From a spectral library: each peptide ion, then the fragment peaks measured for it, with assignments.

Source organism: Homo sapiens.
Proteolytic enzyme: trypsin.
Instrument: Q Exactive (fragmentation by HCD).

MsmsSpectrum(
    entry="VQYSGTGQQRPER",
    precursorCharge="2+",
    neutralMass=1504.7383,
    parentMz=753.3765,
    peak_list=[
    (110.071, 92),
    (112.087, 102, "immonium R-NH3"),
    (117.102, 323),
    (129.102, 199),
    (136.075, 268, "immonium Y"),
    (157.061, 80),
    (157.108, 96, "y1-H2O"),
    (175.119, 997, "y1"),
    (211.108, 280, "b2-NH3"),
    (214.083, 94),
    (228.134, 999, "b2"),
    (384.187, 80, "y3-NH3"),
    (391.198, 139, "b3"),
    (401.213, 663, "y3"),
    (514.767, 79, "y9(2+)"),
    (540.288, 111, "y4-NH3"),
    (558.284, 101, "y10(2+)"),
    (631.300, 160, "y11-NH3(2+)"),
    (639.810, 350, "y11(2+)"),
    (668.345, 123, "y5-NH3"),
    (686.324, 77),
    (686.820, 119),
    (695.336, 115),
    (703.844, 267, "y12(2+)"),
    (715.325, 113),
    (722.361, 82),
    (722.864, 113),
    (723.377, 94),
    (731.361, 309),
    (735.357, 167),
    (735.863, 198),
    (736.352, 173),
    (743.864, 79),
    (744.370, 624, "precursor-H2O(2+)"),
    (744.866, 773, "precursor-NH3(2+)"),
    (758.839, 131),
    (759.339, 204),
    (802.353, 345),
    (802.855, 579),
    (853.418, 185, "y7-NH3"),
    (883.886, 106),
    (884.388, 228),
    (912.393, 110),
    (912.897, 146),
    (931.434, 76, "b9-H2O"),
    (941.412, 339),
    (954.457, 108),
    (969.417, 180),
    (969.920, 422),
    (1011.497, 323, "y9-NH3"),
    (1013.442, 178),
    (1028.509, 89),
    (1055.522, 84),
    (1056.953, 86),
    (1098.526, 411, "y10-NH3"),
    (1105.539, 385, "b10"),
    (1115.548, 97, "y10"),
    (1218.571, 134),
    (1261.591, 665, "y11-NH3"),
    (1278.617, 182, "y11"),
    (1303.625, 114),
    (1331.634, 501, "b12"),
    (1349.650, 268),
    (1350.635, 125)
]
)
Posterior probability: 0.99